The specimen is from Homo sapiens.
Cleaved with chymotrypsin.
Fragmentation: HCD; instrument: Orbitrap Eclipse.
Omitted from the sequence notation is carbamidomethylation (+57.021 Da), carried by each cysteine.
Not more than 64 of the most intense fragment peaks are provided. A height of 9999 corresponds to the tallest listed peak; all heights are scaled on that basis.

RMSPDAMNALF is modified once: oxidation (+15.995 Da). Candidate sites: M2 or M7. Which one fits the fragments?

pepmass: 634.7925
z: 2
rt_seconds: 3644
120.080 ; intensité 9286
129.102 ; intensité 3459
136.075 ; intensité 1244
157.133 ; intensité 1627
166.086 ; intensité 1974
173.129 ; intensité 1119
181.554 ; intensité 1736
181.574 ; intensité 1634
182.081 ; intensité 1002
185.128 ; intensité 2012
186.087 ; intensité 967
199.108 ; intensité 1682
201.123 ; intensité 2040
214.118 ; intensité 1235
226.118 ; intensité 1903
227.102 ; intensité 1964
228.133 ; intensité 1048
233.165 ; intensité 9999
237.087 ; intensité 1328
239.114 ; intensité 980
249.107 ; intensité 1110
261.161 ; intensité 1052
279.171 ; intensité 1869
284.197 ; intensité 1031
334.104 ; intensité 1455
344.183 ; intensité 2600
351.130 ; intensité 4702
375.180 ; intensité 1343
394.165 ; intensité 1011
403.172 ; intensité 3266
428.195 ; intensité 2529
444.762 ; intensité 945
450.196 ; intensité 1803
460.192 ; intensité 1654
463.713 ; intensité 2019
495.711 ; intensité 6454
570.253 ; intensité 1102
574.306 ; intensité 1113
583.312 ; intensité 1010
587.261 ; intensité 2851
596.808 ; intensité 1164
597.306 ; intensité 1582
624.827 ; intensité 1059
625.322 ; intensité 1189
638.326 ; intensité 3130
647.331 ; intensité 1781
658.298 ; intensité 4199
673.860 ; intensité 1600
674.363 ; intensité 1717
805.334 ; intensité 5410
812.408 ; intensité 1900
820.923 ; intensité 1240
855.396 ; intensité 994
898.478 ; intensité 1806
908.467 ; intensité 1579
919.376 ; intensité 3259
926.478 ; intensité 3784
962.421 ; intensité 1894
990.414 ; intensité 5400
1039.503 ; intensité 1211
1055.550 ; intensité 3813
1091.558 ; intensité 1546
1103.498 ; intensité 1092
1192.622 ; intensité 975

The site that agrees with b3 at 375.180, b5 at 587.261 and b6 at 658.298 is M7 and not M2. With the modification at M7, the peptide reads RMSPDAM[Oxidation]NALF.

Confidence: very high, 99%
Assigned peaks:
  120.080 imm(F)
  166.086 y1
  261.161 y2-H2O
  279.171 y2
  334.104 internal DAM[Oxidation]
  375.180 b3
  394.165 b7-H2O²⁺
  403.172 b7²⁺
  460.192 b8²⁺
  495.711 b9²⁺
  587.261 b5
  658.298 b6
  805.334 b7
  919.376 b8
  962.421 a9
  990.414 b9
  1039.503 b10-CH4SO
  1103.498 b10